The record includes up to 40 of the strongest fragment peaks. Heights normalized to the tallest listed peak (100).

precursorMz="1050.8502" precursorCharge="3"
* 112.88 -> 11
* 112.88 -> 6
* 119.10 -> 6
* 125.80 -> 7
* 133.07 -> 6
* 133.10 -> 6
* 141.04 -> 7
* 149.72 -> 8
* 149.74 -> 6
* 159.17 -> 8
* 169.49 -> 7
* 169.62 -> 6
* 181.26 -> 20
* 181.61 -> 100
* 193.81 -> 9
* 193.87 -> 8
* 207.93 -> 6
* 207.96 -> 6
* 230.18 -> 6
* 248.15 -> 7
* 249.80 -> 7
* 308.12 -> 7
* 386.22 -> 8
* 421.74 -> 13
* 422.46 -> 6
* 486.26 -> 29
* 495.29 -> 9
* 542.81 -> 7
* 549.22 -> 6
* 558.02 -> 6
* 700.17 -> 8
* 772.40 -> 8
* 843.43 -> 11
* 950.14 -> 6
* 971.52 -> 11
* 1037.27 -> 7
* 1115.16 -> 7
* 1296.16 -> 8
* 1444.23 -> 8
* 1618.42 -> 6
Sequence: (tmt)-GAHIYAEIVGYGATSDGADMVAPSGEGAVR
Est. probability: 0.60
Measured neutral mass: 3149.529 Da
Annotated peaks: y8 772.40 | y9 843.43 | b3 495.29 | b3(2+) 248.15 | b5(2+) 386.22 | b6(2+) 421.74 | b7 971.52 | b7(2+) 486.26 | b8(2+) 542.81

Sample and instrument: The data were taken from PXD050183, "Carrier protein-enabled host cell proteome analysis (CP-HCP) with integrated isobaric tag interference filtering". The origin of the sample is Escherichia coli. Conditions of this sample: strain: DH5-alpha; material: cell lysate digest; medium: LB broth. The enzyme used for digestion was trypsin. Tandem mass spectra were obtained on Orbitrap Fusion by means of HCD fragmentation.